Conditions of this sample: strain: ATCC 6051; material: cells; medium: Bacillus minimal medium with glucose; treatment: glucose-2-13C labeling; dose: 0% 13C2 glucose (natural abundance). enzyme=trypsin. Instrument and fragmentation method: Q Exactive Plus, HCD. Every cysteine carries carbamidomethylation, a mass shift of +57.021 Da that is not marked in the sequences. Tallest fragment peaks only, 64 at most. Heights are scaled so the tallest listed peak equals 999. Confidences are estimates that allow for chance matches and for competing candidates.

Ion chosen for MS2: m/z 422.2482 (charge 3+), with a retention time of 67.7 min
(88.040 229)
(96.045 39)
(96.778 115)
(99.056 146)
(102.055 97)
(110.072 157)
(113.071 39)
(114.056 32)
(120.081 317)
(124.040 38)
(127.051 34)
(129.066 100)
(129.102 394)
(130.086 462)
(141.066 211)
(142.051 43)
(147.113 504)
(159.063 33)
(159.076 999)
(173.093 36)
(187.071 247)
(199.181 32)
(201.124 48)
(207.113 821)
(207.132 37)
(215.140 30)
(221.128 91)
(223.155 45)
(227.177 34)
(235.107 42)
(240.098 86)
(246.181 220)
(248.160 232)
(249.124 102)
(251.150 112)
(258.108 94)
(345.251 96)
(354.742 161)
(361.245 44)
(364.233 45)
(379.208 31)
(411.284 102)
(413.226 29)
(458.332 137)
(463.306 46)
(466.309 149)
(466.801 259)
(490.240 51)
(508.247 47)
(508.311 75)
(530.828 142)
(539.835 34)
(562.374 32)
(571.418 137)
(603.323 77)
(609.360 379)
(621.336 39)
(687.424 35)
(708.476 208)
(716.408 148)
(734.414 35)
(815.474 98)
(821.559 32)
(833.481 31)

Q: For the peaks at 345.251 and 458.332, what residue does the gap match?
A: A residue mass of 113.084, that of leucine or isoleucine (L/I), matches the observed gap of 113.081.

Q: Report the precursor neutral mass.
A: From (m/z − 1.00728) × 3 we get 1263.723 Da.

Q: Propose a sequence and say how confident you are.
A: DAEQLHIIVVK (99%)

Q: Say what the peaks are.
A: 147.113 y1 | 246.181 y2 | 345.251 y3 | 458.332 y4 | 571.418 y5 | 708.476 y6 | 354.742 y6²⁺ | 821.559 y7 | 411.284 y7²⁺ | 539.835 y9²⁺ | 187.071 b2 | 129.102 y1-H2O | 130.086 y1-NH3 | 466.801 y8-NH3²⁺ | 530.828 y9-H2O²⁺ | 88.040 a1 | 159.076 a2 | 199.181 internal II-CO | 223.155 internal LH-CO | 227.177 internal II | 240.098 internal EQ-H2O | 251.150 internal LH | 258.108 internal EQ | 364.233 internal LHI | 379.208 internal QLH | 463.306 internal HIIV | 508.247 internal EQLH | 102.055 Imm-E | 110.072 Imm-H